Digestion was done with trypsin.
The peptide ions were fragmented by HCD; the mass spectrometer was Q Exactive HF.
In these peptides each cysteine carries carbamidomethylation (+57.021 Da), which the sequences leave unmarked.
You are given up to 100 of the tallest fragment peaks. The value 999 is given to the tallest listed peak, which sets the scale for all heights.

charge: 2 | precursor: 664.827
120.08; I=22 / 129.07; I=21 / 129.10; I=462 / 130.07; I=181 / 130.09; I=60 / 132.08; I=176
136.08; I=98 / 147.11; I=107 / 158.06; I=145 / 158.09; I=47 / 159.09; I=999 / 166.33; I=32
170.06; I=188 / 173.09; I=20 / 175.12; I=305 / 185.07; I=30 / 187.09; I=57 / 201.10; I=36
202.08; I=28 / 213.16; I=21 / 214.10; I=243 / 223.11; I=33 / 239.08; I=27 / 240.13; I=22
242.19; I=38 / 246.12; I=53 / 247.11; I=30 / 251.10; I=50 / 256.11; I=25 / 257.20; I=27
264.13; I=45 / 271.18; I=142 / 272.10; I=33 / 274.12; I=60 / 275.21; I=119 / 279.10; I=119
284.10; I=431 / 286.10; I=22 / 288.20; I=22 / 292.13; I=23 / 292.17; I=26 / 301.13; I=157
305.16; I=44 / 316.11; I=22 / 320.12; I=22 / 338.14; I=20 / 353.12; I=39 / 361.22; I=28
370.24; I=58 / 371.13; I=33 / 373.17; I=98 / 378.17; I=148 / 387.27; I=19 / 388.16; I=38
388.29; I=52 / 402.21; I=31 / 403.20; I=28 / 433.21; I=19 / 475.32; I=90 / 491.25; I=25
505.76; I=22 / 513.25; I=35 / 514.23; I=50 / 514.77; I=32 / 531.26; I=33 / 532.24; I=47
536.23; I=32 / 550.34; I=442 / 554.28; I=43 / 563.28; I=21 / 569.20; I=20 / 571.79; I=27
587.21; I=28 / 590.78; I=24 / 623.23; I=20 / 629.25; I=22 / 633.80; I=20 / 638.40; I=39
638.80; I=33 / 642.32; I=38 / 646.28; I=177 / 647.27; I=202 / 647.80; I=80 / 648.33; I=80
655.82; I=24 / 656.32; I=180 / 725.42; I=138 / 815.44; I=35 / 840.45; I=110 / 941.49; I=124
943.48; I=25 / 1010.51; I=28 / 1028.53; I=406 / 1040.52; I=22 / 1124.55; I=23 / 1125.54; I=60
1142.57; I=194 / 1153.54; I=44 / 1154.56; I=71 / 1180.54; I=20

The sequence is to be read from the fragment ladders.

Precursor (2+) at m/z 664.827: neutral mass 1327.639 Da.

The y ladder begins at 19.018 (water plus a proton) and is read from the C-terminus:
y1 147.11: +128.09 = K
y2 275.21: +128.10 = K
y3 388.29: +113.08 = L/I
y4 475.32: +87.03 = S
y6 725.42: +250.10 = a gap consistent with S + Y
y7 840.45: +115.03 = D
y8 941.49: +101.04 = T
y9 1028.53: +87.04 = S
y10 1142.57: +114.04 = N
What is left from the last y ion to MH+: 186.08 = W

b series, N-terminal residue first, counted from a proton (1.007):
b2 301.13: +300.12 = a gap consistent with H + Y, or N + W
b3 388.16: +87.03 = S

From these steps alone: WNSTD<gap 250.10>SLKK. Each L may be isoleucine.

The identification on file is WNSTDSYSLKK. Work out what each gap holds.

The gap of 250.10 is SY, calculated 250.095.
The whole peptide comes to 1327.641 Da, against 1327.639 measured.

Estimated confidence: 99%
Peak annotations:
129.10	y(1)-H2O
130.09	y(1)-NH3
136.08	imm(Y)
147.11	y(1)
159.09	imm(W)
202.08	internal-NS
223.11	internal-SY-CO
242.19	internal-LK
251.10	internal-SY
257.20	y(2)-H2O
275.21	y(2)
284.10	b(2)-NH3
301.13	b(2)
320.12	internal-SYS-H2O
338.14	internal-SYS
371.13	b(3)-NH3
388.16	b(3)
388.29	y(3)
475.32	y(4)
505.76	y(9)-H2O 2+
514.77	y(9) 2+
571.79	y(10) 2+
587.21	b(5)-NH3
655.82	precursor-H2O 2+
656.32	precursor-NH3 2+
725.42	y(6)
840.45	y(7)
941.49	y(8)
1010.51	y(9)-H2O
1028.53	y(9)
1124.55	y(10)-H2O
1125.54	y(10)-NH3
1142.57	y(10)